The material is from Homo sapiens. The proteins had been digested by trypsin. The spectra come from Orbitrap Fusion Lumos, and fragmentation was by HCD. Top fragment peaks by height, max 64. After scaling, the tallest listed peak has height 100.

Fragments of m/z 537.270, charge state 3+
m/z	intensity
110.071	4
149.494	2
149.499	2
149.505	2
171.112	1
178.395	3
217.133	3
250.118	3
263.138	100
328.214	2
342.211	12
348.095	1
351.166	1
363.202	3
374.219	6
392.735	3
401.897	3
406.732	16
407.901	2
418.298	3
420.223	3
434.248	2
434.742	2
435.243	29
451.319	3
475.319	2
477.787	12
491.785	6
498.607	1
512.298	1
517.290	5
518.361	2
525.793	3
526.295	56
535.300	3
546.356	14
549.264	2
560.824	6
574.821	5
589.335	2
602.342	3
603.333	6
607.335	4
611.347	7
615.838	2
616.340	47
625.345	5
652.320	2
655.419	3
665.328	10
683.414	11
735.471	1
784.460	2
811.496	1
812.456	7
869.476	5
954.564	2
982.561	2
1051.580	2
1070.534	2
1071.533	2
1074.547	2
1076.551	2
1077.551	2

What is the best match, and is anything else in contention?
(tmtpro)-LGAHEGLS(ph)PTPF
Est. probability: 98%
Close rivals: none in contention

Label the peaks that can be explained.
110.071  imm. H
171.112  int. GL
263.138  y2
342.211  b4++
406.732  b5++
418.298  b1
435.243  b6++
475.319  b2
491.785  b7++
518.361  a3
526.295  b8-H3PO4++
546.356  b3
574.821  b9-H3PO4++
625.345  b10-H3PO4++
655.419  a4
665.328  b10-H2O++
683.414  b4
784.460  a5
812.456  b5
869.476  b6
954.564  a7
982.561  b7
1051.580  b8-H3PO4